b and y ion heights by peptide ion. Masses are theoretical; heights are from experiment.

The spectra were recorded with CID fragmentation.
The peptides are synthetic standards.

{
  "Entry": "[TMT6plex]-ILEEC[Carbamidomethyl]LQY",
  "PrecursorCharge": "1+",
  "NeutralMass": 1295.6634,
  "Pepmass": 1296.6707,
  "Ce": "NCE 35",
  "mz": [456.338, 585.381, 714.424, 874.454, 954.424, 987.538, 1115.597],
  "y": [70, 190, 260, 480, 20, 500, 1000],
  "assignment": ["b2", "b3", "b4", "b5", "y7", "b6", "b7"]
}

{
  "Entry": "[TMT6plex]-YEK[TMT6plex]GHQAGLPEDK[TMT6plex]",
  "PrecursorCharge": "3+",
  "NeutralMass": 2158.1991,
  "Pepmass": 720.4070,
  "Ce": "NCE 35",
  "mz": [359.203, 376.276, 393.234, 440.271, 468.781, 479.774, 491.303, 522.276, 537.311, 543.803, 601.340, 612.333, 620.345, 636.859, 665.369, 721.911, 770.438, 819.472, 830.482, 834.959, 879.534, 883.994, 887.504, 892.473, 936.555, 958.541, 1073.614, 1086.599, 1201.673, 1223.658, 1280.680, 1329.732, 1442.816],
  "y": [50, 530, 20, 40, 20, 10, 180, 90, 200, 10, 500, 20, 60, 440, 1000, 20, 20, 70, 60, 100, 20, 30, 140, 210, 30, 130, 40, 30, 10, 20, 20, 10, 30],
  "assignment": ["y4++", "y1", "b1", "b3++", "b4++", "y7++", "y2", "b2", "b5++", "y8++", "b6++", "y9++", "y3", "b7++", "b8++", "b9++", "b10++", "y11++", "y5", "b11++", "b3", "y12++", "y6", "b12++", "b4", "y7", "b5", "y8", "b6", "y9", "y10", "b8", "b9"]
}

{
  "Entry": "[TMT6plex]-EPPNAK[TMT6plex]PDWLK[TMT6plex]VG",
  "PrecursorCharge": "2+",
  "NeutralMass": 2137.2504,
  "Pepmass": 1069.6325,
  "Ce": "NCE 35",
  "mz": [359.213, 532.366, 645.450, 654.372, 667.361, 736.456, 738.398, 793.477, 803.953, 831.529, 842.003, 890.530, 946.556, 982.582, 1032.116, 1043.609, 1095.656, 1307.736, 1400.867, 1471.904, 1606.899, 1780.052],
  "y": [30, 20, 20, 20, 10, 20, 30, 40, 50, 190, 40, 1000, 10, 150, 120, 130, 60, 130, 20, 10, 20, 60],
  "assignment": ["b1", "y3", "y4", "b8++", "b4", "y9++", "b5", "y10++", "b10++", "y5", "y11++", "y12++", "y6", "b11++", "b12++", "y7", "b6", "b8", "y8", "y9", "b10", "y12"]
}

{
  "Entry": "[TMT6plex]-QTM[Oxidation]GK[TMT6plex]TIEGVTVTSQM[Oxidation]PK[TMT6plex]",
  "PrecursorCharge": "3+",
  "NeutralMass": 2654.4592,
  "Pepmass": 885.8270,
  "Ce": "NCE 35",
  "mz": [376.276, 473.328, 617.865, 620.364, 682.386, 710.897, 748.422, 760.431, 810.955, 835.455, 860.489, 911.013, 936.502, 954.529, 1018.559, 1035.571, 1092.076, 1136.618, 1292.708],
  "y": [125, 1000, 125, 250, 500, 125, 125, 500, 625, 375, 625, 500, 500, 250, 625, 250, 750, 250, 125],
  "assignment": ["y1", "y2", "b7++", "y3", "b8++", "b9++", "y4", "b10++", "b11++", "y5", "b12++", "b13++", "y6", "b14++", "b15++", "y7", "b16++", "y8", "y10"]
}

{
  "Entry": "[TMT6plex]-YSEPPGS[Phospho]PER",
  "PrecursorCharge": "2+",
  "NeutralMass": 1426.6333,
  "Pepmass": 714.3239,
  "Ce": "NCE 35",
  "mz": [304.162, 393.234, 401.214, 474.695, 480.266, 568.213, 609.308, 625.234, 706.361, 722.287, 803.414, 819.340, 860.435, 948.382, 1027.433, 1035.414, 1253.529],
  "y": [20, 60, 450, 100, 70, 40, 1000, 70, 100, 130, 10, 440, 30, 20, 20, 30, 70],
  "assignment": ["y2", "b1", "y3", "y8++", "b2", "y4", "b3", "y5", "b4", "y6", "b5", "y7", "b6", "y8", "b7", "y9", "b9"]
}

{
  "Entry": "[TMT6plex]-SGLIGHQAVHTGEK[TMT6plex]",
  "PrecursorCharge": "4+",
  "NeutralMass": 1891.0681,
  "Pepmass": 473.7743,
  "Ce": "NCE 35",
  "mz": [188.642, 317.202, 324.189, 332.197, 366.875, 374.224, 376.276, 397.740, 400.727, 410.570, 412.561, 431.568, 444.252, 450.261, 461.769, 463.260, 469.263, 485.780, 487.308, 497.288, 505.318, 506.274, 506.958, 525.965, 546.822, 549.809, 562.340, 600.392, 615.351, 618.338, 646.849, 657.413, 663.387, 665.875, 694.386, 794.472, 800.446, 1092.636],
  "y": [15, 74, 15, 206, 44, 88, 1000, 309, 74, 235, 235, 162, 500, 147, 1000, 809, 15, 177, 559, 382, 353, 412, 88, 88, 544, 235, 632, 294, 500, 132, 221, 632, 221, 29, 29, 29, 15, 29],
  "assignment": ["y1++", "b1", "y7+++", "y4++", "y8+++", "b2", "y1", "b6++", "y5++", "b10+++", "y9+++", "y10+++", "b11+++", "y6++", "b7++", "b12+++", "y11+++", "y7++", "b3", "b8++", "y2", "b13+++", "y12+++", "y13+++", "b9++", "y8++", "y3", "b4", "b10++", "y9++", "y10++", "b5", "y4", "b11++", "b12++", "b6", "y5", "b9"]
}

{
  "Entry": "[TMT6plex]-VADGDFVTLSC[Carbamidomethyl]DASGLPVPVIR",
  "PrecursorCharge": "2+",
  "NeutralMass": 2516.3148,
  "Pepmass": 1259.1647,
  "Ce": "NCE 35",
  "mz": [400.276, 484.324, 515.303, 572.324, 583.393, 680.445, 687.351, 793.529, 834.419, 850.551, 915.993, 933.488, 937.583, 1008.620, 1034.536, 1095.049, 1123.647, 1147.620, 1234.652, 1283.678, 1370.710, 1483.794, 1509.709, 1580.746, 1584.841, 1667.778, 1683.910, 1724.800, 1830.978, 1837.884, 1934.937, 1946.005],
  "y": [50, 170, 780, 50, 20, 360, 1000, 60, 400, 150, 30, 430, 200, 140, 160, 20, 60, 170, 80, 160, 630, 270, 90, 80, 630, 50, 180, 40, 610, 230, 20, 30],
  "assignment": ["b2", "y4", "b3", "b4", "y5", "y6", "b5", "y7", "b6", "y8", "y17++", "b7", "y9", "y10", "b8", "y21++", "y11", "b9", "b10", "y12", "y13", "y14", "b12", "b13", "y15", "b14", "y16", "b15", "y17", "b16", "b17", "y18"]
}

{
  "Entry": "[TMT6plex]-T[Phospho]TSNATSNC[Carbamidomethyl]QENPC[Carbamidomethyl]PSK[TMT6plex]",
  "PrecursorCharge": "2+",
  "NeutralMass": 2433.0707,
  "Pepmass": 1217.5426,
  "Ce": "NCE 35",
  "mz": [376.276, 411.184, 463.308, 512.232, 560.361, 599.264, 713.307, 720.391, 784.344, 817.444, 885.392, 931.487, 972.424, 1012.454, 1060.529, 1086.467, 1188.588, 1246.497, 1348.619, 1374.556, 1462.662, 1503.598, 1549.694, 1617.641, 1650.741, 1714.694, 1721.778, 1835.821, 1874.725, 1922.853],
  "y": [80, 70, 30, 20, 560, 20, 60, 100, 80, 1000, 20, 460, 20, 10, 120, 80, 100, 20, 120, 50, 90, 240, 150, 300, 100, 10, 60, 40, 80, 40],
  "assignment": ["y1", "b1", "y2", "b2", "y3", "b3", "b4", "y4", "b5", "y5", "b6", "y6", "b7", "y16++", "y7", "b8", "y8", "b9", "y9", "b10", "y10", "b11", "y11", "b12", "y12", "b13", "y13", "y14", "b14", "y15"]
}

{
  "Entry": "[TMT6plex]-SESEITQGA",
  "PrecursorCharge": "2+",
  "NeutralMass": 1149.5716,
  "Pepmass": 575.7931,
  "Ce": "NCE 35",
  "mz": [275.135, 376.183, 446.245, 489.267, 533.277, 662.319, 705.341, 775.404, 876.451, 1004.510],
  "y": [145, 371, 32, 97, 97, 145, 16, 1000, 355, 48],
  "assignment": ["y3", "y4", "b2", "y5", "b3", "b4", "y7", "b5", "b6", "b7"]
}

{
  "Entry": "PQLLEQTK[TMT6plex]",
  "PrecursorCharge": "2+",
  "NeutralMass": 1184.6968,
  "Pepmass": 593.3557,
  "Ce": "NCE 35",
  "mz": [226.119, 339.203, 376.276, 424.258, 452.287, 477.323, 480.800, 544.829, 581.329, 605.382, 709.388, 734.425, 810.436, 847.509, 960.593],
  "y": [436, 545, 418, 164, 309, 655, 55, 73, 291, 691, 255, 1000, 127, 673, 709],
  "assignment": ["b2", "b3", "y1", "y5++", "b4", "y2", "y6++", "y7++", "b5", "y3", "b6", "y4", "b7", "y5", "y6"]
}

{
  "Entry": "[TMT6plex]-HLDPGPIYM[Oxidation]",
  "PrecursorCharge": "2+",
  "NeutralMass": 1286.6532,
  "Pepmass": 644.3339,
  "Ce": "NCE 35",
  "mz": [329.117, 367.229, 375.211, 423.737, 480.313, 539.253, 561.811, 595.340, 596.275, 692.393, 693.328, 749.414, 808.355, 846.467, 921.439, 959.551, 1122.615],
  "y": [440, 40, 20, 110, 780, 160, 550, 1000, 180, 30, 820, 190, 110, 20, 10, 840, 200],
  "assignment": ["y2", "b1", "b5++", "b6++", "b2", "y4", "b8++", "b3", "y5", "b4", "y6", "b5", "y7", "b6", "y8", "b7", "b8"]
}

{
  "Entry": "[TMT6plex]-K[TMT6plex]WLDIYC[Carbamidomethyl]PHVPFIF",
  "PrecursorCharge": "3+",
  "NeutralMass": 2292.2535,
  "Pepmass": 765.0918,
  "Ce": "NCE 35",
  "mz": [279.170, 443.799, 501.313, 523.292, 557.855, 622.360, 639.387, 719.402, 836.458, 856.472, 886.591, 1001.618, 1008.052, 1064.594, 1114.703, 1277.766, 1292.650, 1437.797],
  "y": [30, 20, 140, 200, 430, 30, 60, 220, 900, 10, 1000, 40, 20, 20, 20, 20, 20, 30],
  "assignment": ["y2", "b3++", "b4++", "y4", "b5++", "y5", "b6++", "b7++", "b9++", "y7", "b3", "b4", "b12++", "b13++", "b5", "b6", "y10", "b7"]
}